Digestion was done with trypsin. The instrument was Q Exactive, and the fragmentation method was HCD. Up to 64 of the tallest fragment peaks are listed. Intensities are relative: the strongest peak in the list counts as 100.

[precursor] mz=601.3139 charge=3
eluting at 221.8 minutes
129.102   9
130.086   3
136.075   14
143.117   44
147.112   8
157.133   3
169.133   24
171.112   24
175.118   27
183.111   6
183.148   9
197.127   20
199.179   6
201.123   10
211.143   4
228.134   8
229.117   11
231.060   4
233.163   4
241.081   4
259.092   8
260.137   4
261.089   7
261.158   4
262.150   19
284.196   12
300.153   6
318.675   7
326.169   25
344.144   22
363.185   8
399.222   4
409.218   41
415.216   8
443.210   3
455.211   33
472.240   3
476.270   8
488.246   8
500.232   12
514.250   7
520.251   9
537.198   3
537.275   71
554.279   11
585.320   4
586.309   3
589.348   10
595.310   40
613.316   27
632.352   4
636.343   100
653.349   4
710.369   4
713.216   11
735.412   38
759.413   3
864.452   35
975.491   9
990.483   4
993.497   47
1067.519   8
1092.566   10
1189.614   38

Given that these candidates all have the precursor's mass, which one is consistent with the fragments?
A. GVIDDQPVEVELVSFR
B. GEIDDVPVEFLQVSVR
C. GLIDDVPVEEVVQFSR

C

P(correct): 0.99
Peak assignments: 175.12 y1 | 262.15 y2 | 409.22 y3 | 537.28 y4 | 636.34 y5 | 318.68 y5^2 | 735.41 y6 | 864.45 y7 | 993.50 y8 | 1092.57 y9 | 1189.61 y10 | 595.31 y10^2 | 171.11 b2 | 284.20 b3 | 399.22 b4 | 514.25 b5 | 613.32 b6 | 710.37 b7 | 1067.52 b10 | 520.25 y4-NH3 | 260.14 y4-H2O^2 | 975.49 y8-H2O | 488.25 y8-H2O^2 | 586.31 y10-H2O^2 | 143.12 a2 | 585.32 a6 | 169.13 VP-CO internal | 197.13 VP internal | 201.12 ID-CO internal | 228.13 VQ internal | 229.12 ID internal | 231.06 DD internal | 241.08 EE-H2O internal | 259.09 EE internal | 326.17 PVE internal | 344.14 IDD internal | 443.21 IDDV internal | 455.21 PVEE internal | 554.28 PVEEV internal | 653.35 PVEEVV internal